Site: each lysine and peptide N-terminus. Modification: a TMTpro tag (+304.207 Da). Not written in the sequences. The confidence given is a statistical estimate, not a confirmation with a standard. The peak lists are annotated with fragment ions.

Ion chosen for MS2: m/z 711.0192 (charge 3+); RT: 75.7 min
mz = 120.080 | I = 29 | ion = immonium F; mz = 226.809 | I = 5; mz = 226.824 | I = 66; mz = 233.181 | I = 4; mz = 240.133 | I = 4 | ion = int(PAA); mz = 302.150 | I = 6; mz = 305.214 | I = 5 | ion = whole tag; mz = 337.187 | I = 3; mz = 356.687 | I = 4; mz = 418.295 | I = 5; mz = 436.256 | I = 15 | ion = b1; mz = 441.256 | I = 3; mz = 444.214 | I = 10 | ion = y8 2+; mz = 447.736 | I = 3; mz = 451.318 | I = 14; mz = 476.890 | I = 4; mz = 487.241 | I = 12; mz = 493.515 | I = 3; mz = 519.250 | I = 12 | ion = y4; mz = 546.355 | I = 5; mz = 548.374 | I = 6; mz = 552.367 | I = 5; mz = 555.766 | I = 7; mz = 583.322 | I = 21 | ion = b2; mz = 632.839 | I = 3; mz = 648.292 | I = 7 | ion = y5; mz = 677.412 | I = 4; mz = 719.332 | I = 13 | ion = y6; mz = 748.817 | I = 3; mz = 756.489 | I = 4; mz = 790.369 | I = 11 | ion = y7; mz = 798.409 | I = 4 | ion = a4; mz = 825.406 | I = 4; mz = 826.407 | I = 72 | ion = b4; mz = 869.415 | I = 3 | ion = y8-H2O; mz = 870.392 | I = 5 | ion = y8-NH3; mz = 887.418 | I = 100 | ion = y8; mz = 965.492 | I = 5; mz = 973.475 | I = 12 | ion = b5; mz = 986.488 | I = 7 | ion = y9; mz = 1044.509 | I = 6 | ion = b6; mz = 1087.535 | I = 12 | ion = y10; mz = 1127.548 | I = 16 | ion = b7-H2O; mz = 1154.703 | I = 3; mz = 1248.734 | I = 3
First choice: MFENFATVPAAESQER
Confidence in the match: almost certain
Lower-ranked matches: nothing close
Modified residues: only the fixed ones | Molecular formula: C87[13C]7H144N22[15N]2O30S | Theoretical neutral mass: 2130.0376 Da | Explained intensity: 66% | Bonds covered: 11 of 15 | Source protein: Low molecular weight heat shock protein (hspA, Q6MHC0) | Organism: Bdellovibrio bacteriovorus | Precursor neutral mass: 2130.036 Da

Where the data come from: The sample was obtained from Bdellovibrio bacteriovorus HD100. Sample conditions: strain: HD100 and K-12 MG1655; material: cell pellet; genotype: wild type; medium: Ca/HEPES buffer. Protease for the digest: trypsin. These spectra were measured on Orbitrap Fusion Lumos.